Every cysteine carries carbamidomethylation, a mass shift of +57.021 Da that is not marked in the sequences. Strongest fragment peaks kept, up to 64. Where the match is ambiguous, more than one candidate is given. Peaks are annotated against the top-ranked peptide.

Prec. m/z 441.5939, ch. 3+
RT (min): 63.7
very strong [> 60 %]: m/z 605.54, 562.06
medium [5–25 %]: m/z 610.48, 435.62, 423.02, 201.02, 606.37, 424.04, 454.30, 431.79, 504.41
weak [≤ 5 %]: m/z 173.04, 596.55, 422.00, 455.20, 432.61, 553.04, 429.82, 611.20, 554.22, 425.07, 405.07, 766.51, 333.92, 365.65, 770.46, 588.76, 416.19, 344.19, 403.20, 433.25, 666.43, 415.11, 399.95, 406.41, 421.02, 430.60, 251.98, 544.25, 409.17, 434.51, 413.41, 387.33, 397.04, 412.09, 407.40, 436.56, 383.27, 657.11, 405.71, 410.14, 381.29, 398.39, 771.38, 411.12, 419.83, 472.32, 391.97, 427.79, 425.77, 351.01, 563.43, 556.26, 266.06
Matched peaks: y4 454.30, y6 666.43, y6++ 333.92, y9++ 504.41, y10++ 562.06, y11++ 605.54, b2 201.02, b4 415.11, b7 770.46, b11++ 588.76, a2 173.04, b7 M+1 771.38
Assignment: LSDVLELVGIHK, 0.99
Molecular formula: C60H103N15O18 | Bonds covered: 8 of 11 | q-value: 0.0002 | Measured neutral mass: 1321.760 Da

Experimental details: The enzyme used for digestion was trypsin. MS/MS fragmentation: CID. The fragment scans are low resolution (about ±0.5 m/z).